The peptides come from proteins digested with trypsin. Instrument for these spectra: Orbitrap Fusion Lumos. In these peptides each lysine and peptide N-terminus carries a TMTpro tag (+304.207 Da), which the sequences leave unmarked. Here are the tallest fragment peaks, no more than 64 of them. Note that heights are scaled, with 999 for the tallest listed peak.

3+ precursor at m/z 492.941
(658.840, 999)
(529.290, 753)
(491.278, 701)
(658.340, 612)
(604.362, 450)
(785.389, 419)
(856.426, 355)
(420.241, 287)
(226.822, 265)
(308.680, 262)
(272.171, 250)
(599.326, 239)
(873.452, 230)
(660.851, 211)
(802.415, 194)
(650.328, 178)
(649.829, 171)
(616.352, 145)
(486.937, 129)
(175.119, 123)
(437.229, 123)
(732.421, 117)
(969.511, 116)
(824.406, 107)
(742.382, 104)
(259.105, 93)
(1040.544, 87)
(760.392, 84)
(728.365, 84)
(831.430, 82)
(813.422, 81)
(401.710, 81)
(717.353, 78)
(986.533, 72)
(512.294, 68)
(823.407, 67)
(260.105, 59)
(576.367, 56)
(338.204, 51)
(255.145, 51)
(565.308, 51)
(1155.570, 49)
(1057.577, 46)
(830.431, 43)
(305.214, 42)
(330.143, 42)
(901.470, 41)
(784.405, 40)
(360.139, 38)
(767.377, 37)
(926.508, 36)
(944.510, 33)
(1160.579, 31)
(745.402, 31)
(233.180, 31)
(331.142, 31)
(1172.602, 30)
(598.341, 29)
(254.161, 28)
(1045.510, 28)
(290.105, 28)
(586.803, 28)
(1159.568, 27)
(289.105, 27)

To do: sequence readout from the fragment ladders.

Given a precursor m/z of 492.941 and a charge of 3+, the neutral mass equals 1475.801 Da.

y series read C-terminus first; origin at water plus a proton (19.018):
y1 175.119: +156.101 = R
y2 272.171: +97.052 = P
y? 616.352: +344.181 = a stretch of undetermined residues
y? 802.415: +186.063 = maybe W, or A + D, or E + G; order not shown
y? 873.452: +71.037 = A
y? 986.533: +113.081 = L/I
y? 1057.577: +71.044 = A
Mass difference, last y ion to MH+: 419.23 = D with the terminal +304.21

b ions, from the N-terminus, starting at a proton (1.007):
b1 420.241: +419.234 = D with the terminal +304.21
b2 491.278: +71.037 = A
b3 604.362: +113.084 = L/I
b? 732.421: +128.059 = maybe Q, or A + G; order not shown

Between the cleavages of b 732.421 and y 802.415, by the precursor mass: 57.02 = G
Between the cleavages of b 732.421 and y 616.352, by the precursor mass: 129.04 = E

What the steps support is DALAGE<344.181>PR; they leave the rest open. L stands for leucine or isoleucine, which have the same mass.

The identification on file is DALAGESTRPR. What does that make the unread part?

344.181 Da is STR, whose residues add up to 344.181.
Peptide mass: 1475.802 Da (calculated).

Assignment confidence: near certain
Ions assigned:
- y1, 175.119
- y2-H2O, 254.161
- y2-NH3, 255.145
- y2, 272.171
- intact tag, 305.214
- y5++, 308.680
- y7++, 401.710
- b1, 420.241
- y8++, 437.229
- precursor-H2O+++, 486.937
- b2, 491.278
- y4-NH3, 512.294
- y10++, 529.290
- a3, 576.367
- y5-H2O, 598.341
- y5-NH3, 599.326
- b3, 604.362
- y5, 616.352
- y6-NH3, 728.365
- b5, 732.421
- y7-H2O, 784.405
- y7-NH3, 785.389
- y7, 802.415
- y8-NH3, 856.426
- y8, 873.452
- y9-NH3, 969.511
- y9, 986.533
- y10-NH3, 1040.544
- y10, 1057.577